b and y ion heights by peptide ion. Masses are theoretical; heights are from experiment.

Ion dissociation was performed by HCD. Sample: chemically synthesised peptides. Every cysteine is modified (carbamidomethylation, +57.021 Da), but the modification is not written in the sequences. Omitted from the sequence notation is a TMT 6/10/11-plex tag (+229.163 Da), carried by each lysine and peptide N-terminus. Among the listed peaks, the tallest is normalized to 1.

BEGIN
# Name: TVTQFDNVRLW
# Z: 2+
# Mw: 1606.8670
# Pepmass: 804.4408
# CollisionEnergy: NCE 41
205.097  0.14 "y_1"
318.181  0.11 "y_2"
331.218  0.81 "b_1"
430.286  0.53 "b_2"
474.282  0.14 "y_3"
531.334  0.45 "b_3"
573.351  0.14 "y_4"
645.854  0.17 "b_9(2+)"
659.393  0.65 "b_4"
687.394  1.00 "y_5"
702.396  0.01 "b_10(2+)"
802.421  0.11 "y_6"
806.461  0.16 "b_5"
921.488  0.53 "b_6"
949.489  0.12 "y_7"
1035.531  0.34 "b_7"
1077.548  0.09 "y_8"
1134.599  0.14 "b_8"
1178.595  0.18 "y_9"
1277.664  0.15 "y_10"
END

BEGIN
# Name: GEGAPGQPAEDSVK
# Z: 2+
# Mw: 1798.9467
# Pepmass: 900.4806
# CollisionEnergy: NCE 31
287.192  0.05 "b_1"
376.276  0.35 "y_1"
416.234  0.24 "b_2"
473.256  0.13 "b_3"
475.344  0.07 "y_2"
487.771  0.01 "y_7(2+)"
544.293  1.00 "b_4"
562.376  0.75 "y_3"
628.838  0.16 "y_10(2+)"
641.346  0.03 "b_5"
664.356  0.03 "y_11(2+)"
677.403  0.14 "y_4"
698.367  0.09 "b_6"
806.446  0.06 "y_5"
826.426  0.77 "b_7"
877.483  0.05 "y_6"
974.536  0.84 "y_7"
994.516  0.05 "b_9"
1102.594  0.05 "y_8"
1123.558  0.09 "b_10"
1159.616  0.06 "y_9"
1238.585  0.49 "b_11"
1256.668  0.79 "y_10"
1325.617  0.06 "b_12"
1327.706  0.03 "y_11"
1384.727  0.14 "y_12"
1424.686  0.14 "b_13"
1513.770  0.01 "y_13"
END

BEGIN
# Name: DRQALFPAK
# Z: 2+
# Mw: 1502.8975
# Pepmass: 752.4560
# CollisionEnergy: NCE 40
345.197  0.24 "b_1"
350.701  0.02 "b_4(2+)"
376.276  0.83 "y_1"
407.243  0.03 "b_5(2+)"
447.313  0.11 "y_2"
480.777  0.04 "b_6(2+)"
501.298  0.26 "b_2"
529.303  0.04 "b_7(2+)"
544.366  1.00 "y_3"
580.361  0.34 "y_8(2+)"
629.357  0.08 "b_3"
691.434  0.35 "y_4"
700.394  0.12 "b_4"
804.518  0.11 "y_5"
813.478  0.15 "b_5"
875.555  0.07 "y_6"
960.546  0.14 "b_6"
1057.599  0.03 "b_7"
1128.636  0.10 "b_8"
1159.715  0.05 "y_8"
END

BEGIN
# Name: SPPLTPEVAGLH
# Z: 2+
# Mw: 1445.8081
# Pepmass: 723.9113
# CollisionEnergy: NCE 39
156.077  1.00 "y_1"
269.161  0.14 "y_2"
317.202  0.27 "b_1"
326.182  0.20 "y_3"
397.219  0.17 "y_4"
496.288  0.05 "y_5"
624.392  0.22 "b_4"
722.383  0.10 "y_7"
725.440  0.61 "b_5"
822.492  0.18 "b_6"
951.535  0.16 "b_7"
1050.603  0.11 "b_8"
1121.640  0.08 "b_9"
1130.620  0.06 "y_11"
1178.662  0.09 "b_10"
END

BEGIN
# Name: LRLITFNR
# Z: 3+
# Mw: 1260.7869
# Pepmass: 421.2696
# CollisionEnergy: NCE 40
175.119  0.85 "y_1"
250.181  0.76 "b_2(2+)"
289.162  0.19 "y_2"
306.723  0.15 "b_3(2+)"
343.254  0.39 "b_1"
363.265  0.15 "b_4(2+)"
413.789  0.21 "b_5(2+)"
436.230  0.39 "y_3"
460.277  0.04 "y_7(2+)"
487.323  0.06 "b_6(2+)"
499.355  0.04 "b_2"
537.278  1.00 "y_4"
612.439  0.06 "b_3"
650.362  0.37 "y_5"
725.523  0.03 "b_4"
763.446  0.27 "y_6"
826.571  0.03 "b_5"
END

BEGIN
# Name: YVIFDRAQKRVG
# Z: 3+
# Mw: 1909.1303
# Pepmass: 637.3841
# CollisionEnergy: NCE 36
331.209  0.03 "y_3"
393.234  0.18 "b_1"
492.302  0.21 "b_2"
512.295  0.10 "b_6(2+)"
522.335  1.00 "y_7(2+)"
579.849  0.04 "y_8(2+)"
605.386  0.21 "b_3"
653.383  0.05 "y_9(2+)"
709.925  0.08 "y_10(2+)"
752.454  0.07 "b_4"
759.459  0.20 "y_11(2+)"
790.472  0.07 "b_9(2+)"
816.525  0.06 "y_5"
867.481  0.69 "b_5"
887.562  0.15 "y_6"
END

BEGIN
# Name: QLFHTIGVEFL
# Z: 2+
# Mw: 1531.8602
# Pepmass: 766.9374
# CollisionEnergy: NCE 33
132.102  0.05 "y_1"
279.170  0.11 "y_2"
358.229  0.04 "b_1"
408.213  0.04 "y_3"
428.748  0.55 "b_5(2+)"
485.290  0.16 "b_6(2+)"
507.281  0.01 "y_4"
513.800  1.00 "b_7(2+)"
563.335  0.41 "b_8(2+)"
564.303  0.01 "y_5"
618.381  0.16 "b_3"
627.856  0.89 "b_9(2+)"
677.387  0.02 "y_6"
701.390  0.23 "b_10(2+)"
755.440  0.17 "b_4"
778.435  0.01 "y_7"
856.488  0.13 "b_5"
915.493  0.01 "y_8"
969.572  0.07 "b_6"
1026.593  0.06 "b_7"
1125.662  0.04 "b_8"
1254.704  0.04 "b_9"
END

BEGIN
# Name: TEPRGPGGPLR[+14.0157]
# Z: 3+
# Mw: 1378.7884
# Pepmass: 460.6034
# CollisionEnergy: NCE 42
189.135  0.91 "y_1"
200.139  0.02 "y_3(2+)"
302.219  0.03 "y_2"
305.687  0.08 "y_6(2+)"
331.218  0.52 "b_1"
334.198  0.02 "y_7(2+)"
357.211  0.14 "b_4(2+)"
385.722  0.02 "b_5(2+)"
399.271  0.08 "y_3"
412.248  0.03 "y_8(2+)"
456.293  0.15 "y_4"
460.260  1.00 "b_2"
460.775  0.61 "y_9(2+)"
462.759  0.05 "b_7(2+)"
491.269  0.39 "b_8(2+)"
513.314  0.39 "y_5"
525.296  0.01 "y_10(2+)"
539.796  0.06 "b_9(2+)"
557.313  0.05 "b_3"
610.367  0.21 "y_6"
667.389  0.43 "y_7"
981.531  0.02 "b_8"
END

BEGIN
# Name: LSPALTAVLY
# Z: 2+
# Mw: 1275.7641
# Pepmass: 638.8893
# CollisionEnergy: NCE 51
182.081  0.04 "y_1"
295.165  0.01 "y_2"
343.254  0.22 "b_1"
430.286  0.52 "b_2"
527.339  0.03 "b_3"
598.376  1.00 "b_4"
711.460  0.29 "b_5"
812.508  0.10 "b_6"
883.545  0.02 "b_7"
END

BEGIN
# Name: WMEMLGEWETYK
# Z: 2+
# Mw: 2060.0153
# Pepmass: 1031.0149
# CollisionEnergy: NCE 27
376.276  0.93 "y_1"
416.250  0.78 "b_1"
539.339  0.30 "y_2"
547.290  0.65 "b_2"
640.387  0.67 "y_3"
676.333  0.87 "b_3"
769.429  0.36 "y_4"
807.373  0.97 "b_4"
920.457  1.00 "b_5"
955.509  0.75 "y_5"
977.479  0.39 "b_6"
1084.551  0.19 "y_6"
1106.521  0.66 "b_7"
1141.573  0.94 "y_7"
1254.657  0.34 "y_8"
1292.600  0.22 "b_8"
1385.697  0.36 "y_9"
1421.643  0.28 "b_9"
1514.740  0.24 "y_10"
1645.780  0.18 "y_11"
END

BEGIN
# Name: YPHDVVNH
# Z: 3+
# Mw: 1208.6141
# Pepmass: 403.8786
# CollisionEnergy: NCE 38
156.077  0.39 "y_1"
270.120  0.13 "y_2"
314.176  0.26 "b_3(2+)"
360.675  0.02 "y_6(2+)"
369.188  0.05 "y_3"
371.690  0.81 "b_4(2+)"
393.234  1.00 "b_1"
421.224  0.05 "b_5(2+)"
468.257  0.01 "y_4"
490.286  0.19 "b_2"
583.283  0.02 "y_5"
627.345  0.02 "b_3"
742.372  0.04 "b_4"
END

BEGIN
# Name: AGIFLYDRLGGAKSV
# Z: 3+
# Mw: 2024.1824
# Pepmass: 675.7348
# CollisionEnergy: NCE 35
118.086  0.01 "y_1"
120.081  0.05 "immonium F"
205.118  0.04 "y_2"
301.207  0.23 "b_1"
358.229  0.16 "b_2"
374.232  0.01 "y_6(2+)"
430.774  0.02 "y_7(2+)"
471.313  0.31 "b_3"
508.824  1.00 "y_8(2+)"
562.376  0.11 "y_3"
566.338  0.04 "y_9(2+)"
583.332  0.31 "b_8(2+)"
618.381  0.41 "b_4"
633.413  0.07 "y_4"
639.874  0.03 "b_9(2+)"
647.869  0.06 "y_10(2+)"
668.385  0.02 "b_10(2+)"
690.435  0.14 "y_5"
704.411  0.07 "y_11(2+)"
731.465  0.37 "b_5"
747.456  0.42 "y_6"
777.946  0.12 "y_12(2+)"
834.488  0.04 "y_13(2+)"
860.540  0.24 "y_7"
862.998  0.20 "y_14(2+)"
894.529  0.07 "b_6"
1009.556  0.23 "b_7"
1016.641  0.02 "y_8"
END